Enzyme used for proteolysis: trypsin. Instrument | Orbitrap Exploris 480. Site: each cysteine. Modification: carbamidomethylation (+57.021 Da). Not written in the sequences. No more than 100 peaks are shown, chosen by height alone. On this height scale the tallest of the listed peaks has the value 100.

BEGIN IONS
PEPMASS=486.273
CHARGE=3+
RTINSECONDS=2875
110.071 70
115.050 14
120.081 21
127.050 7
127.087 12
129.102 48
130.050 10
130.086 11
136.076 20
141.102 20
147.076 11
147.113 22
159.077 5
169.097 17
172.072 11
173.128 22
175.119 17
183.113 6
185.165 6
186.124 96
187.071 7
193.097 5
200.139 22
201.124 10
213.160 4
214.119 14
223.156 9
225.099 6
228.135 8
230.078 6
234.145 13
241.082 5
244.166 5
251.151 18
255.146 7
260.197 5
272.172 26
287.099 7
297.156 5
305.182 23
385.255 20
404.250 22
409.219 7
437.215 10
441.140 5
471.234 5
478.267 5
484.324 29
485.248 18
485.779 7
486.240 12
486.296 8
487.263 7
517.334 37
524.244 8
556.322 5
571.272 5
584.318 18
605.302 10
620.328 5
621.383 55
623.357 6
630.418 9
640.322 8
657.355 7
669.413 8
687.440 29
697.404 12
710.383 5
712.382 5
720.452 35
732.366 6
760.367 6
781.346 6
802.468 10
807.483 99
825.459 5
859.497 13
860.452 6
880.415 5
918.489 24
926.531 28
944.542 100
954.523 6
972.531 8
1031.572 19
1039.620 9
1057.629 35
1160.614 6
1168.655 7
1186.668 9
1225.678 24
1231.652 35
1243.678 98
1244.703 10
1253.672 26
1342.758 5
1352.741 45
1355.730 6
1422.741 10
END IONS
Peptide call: NVGELHSVHVIPR [firm]
Calculated monoisotopic mass: 1455.7946 Da | Explained intensity: 46% | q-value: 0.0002 | Residues the ladder does not order: none
What each peak is:
m/z 175.12: y1 +R
m/z 272.17: y2 +P
m/z 385.26: y3 +I
m/z 484.32: y4 +V
m/z 621.38: y5 +H
m/z 720.45: y6 +V
m/z 807.48: y7 +S
m/z 404.25: y7++
m/z 944.54: y8 +H
m/z 1057.63: y9 +L
m/z 1186.67: y10 +E
m/z 1342.76: y12 +VG
m/z 214.12: b2 +NV
m/z 255.15: y2-NH3
m/z 926.53: y8-H2O
m/z 1039.62: y9-H2O
m/z 1168.66: y10-H2O
m/z 1225.68: y11-H2O
m/z 584.32: b11-H2O++
m/z 186.12: a2
m/z 159.08: int. GE-CO
m/z 185.17: int. VI-CO
m/z 187.07: int. GE
m/z 213.16: int. VI
m/z 223.16: int. LH-CO
m/z 225.10: int. HS
m/z 251.15: int. LH
m/z 437.22: int. GELH
m/z 110.07: imm. H